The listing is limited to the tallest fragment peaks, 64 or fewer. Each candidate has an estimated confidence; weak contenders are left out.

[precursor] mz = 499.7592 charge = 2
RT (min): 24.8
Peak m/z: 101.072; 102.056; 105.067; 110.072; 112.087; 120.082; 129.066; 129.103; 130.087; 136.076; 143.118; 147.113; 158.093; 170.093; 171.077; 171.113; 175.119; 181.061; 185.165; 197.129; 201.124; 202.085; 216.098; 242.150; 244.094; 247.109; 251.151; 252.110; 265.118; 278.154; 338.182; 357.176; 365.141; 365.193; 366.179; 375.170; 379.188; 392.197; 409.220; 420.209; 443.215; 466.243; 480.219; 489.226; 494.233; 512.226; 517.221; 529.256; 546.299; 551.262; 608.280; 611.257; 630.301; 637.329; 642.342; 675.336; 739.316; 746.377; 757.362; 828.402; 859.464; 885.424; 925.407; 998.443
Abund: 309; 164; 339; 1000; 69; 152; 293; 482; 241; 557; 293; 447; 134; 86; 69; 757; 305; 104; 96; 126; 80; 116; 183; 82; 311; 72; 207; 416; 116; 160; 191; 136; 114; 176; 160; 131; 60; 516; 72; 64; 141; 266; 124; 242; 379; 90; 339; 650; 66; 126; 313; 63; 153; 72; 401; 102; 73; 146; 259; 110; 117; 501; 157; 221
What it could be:
1. LGADLHNMK [very strong]
Modified residues: none | Molecular formula: C42H71N13O13S | Explained intensity: 58% | Backbone bonds with an ion: 8 of 8 | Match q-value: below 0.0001 | Measured neutral mass: 997.504 Da | Order not fixed by the main ion series: none
Interpreted peaks:
m/z 101.072: GA-CO internal
m/z 110.072: Imm-H
m/z 129.066: GA internal
m/z 129.103: y1-H2O
m/z 130.087: y1-NH3
m/z 143.118: a2
m/z 147.113: y1
m/z 171.113: b2
m/z 242.150: b3
m/z 244.094: GAD internal
m/z 251.151: LH internal
m/z 252.110: HN internal
m/z 278.154: y2
m/z 357.176: b4
m/z 365.193: LHN internal
m/z 366.179: DLH internal
m/z 375.170: y3-NH3
m/z 379.188: y6 2+
m/z 392.197: y3
m/z 443.215: y8 2+
m/z 480.219: DLHN internal
m/z 512.226: y4-NH3
m/z 529.256: y4
m/z 642.342: y5
m/z 757.362: y6
m/z 828.402: y7
m/z 885.424: y8

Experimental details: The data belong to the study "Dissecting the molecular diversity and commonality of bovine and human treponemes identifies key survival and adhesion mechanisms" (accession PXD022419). Sample details: material: cell pellet. Cleaved with trypsin. Mass spectrometer: Q Exactive.